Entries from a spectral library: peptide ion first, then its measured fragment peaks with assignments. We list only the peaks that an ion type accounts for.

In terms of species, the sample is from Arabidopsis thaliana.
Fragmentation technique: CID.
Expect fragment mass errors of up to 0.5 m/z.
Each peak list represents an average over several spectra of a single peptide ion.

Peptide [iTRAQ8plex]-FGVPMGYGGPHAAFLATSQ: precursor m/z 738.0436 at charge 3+
[335.32]=0.054 = y3;
[406.14]=0.063 = y4;
[501.30]=0.052 = y5-H2O;
[519.45]=0.063 = y5;
[689.09]=0.108 = y14 2+;
[720.43]=0.116 = y7-NH3;
[773.95]=0.134 = b13 2+;
[802.91]=0.057 = y16 2+;
[847.49]=0.264 = b14 2+;
[903.92]=0.628 = b15 2+;
[939.74]=1.000 = b16 2+;
[981.02]=0.186 = b17-H2O 2+;
[990.03]=0.682 = b17 2+;
[1024.52]=0.432 = b18-H2O 2+ or y10-H2O;
[1033.51]=0.930 = b18 2+
Confidence: 0.99